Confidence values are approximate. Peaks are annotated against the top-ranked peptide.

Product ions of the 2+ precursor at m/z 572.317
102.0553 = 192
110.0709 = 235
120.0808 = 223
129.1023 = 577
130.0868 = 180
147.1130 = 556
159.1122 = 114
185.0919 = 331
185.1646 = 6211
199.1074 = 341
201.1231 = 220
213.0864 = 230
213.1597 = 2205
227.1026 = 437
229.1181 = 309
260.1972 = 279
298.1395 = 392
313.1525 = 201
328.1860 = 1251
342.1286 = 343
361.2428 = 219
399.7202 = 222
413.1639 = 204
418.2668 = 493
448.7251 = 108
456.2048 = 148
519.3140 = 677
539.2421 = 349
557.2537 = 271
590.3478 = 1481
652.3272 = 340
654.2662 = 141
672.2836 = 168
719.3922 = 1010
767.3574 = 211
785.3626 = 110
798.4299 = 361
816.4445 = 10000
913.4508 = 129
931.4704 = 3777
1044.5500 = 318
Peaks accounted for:
147.1130  y_1+
260.1972  y_2+
361.2428  y_3+
418.2668  y_4+
519.3140  y_5+
590.3478  y_6+
719.3922  y_7+
816.4445  y_8+
931.4704  y_9+
1044.5500  y_10+
213.1597  b_2+
328.1860  b_3+
129.1023  y_1-H2O+
130.0868  y_1-NH3+
798.4299  y_8-H2O+
399.7202  y_8-H2O++
913.4508  y_9-H2O+
185.1646  a_2+
185.0919  internal DP-CO
199.1074  internal PE-CO
201.1231  internal LD-CO
213.0864  internal DP
227.1026  internal PE
229.1181  internal LD
298.1395  internal PEA
342.1286  internal DPE
413.1639  internal DPEA
456.2048  internal PEATG
557.2537  internal PEATGT
102.0553  immonium E
Assignment: VLDPEATGTIK - firm, 99%
Modifications: none
Formula: C50H86N12O18
Monoisotopic mass: 1142.6183 Da
Backbone bonds with an ion: 10 of 10
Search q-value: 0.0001
Residues the ladder does not order: none

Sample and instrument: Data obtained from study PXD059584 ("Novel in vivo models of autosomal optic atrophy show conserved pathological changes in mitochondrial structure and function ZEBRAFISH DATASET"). Species of origin: Danio rerio. Sample details: material: larval heads. The protein sample was treated with trypsin for digestion. Instrument of acquisition: Q Exactive. These are deconvoluted peaks, so an ion of higher charge, the precursor included, can appear at its 1+ m/z.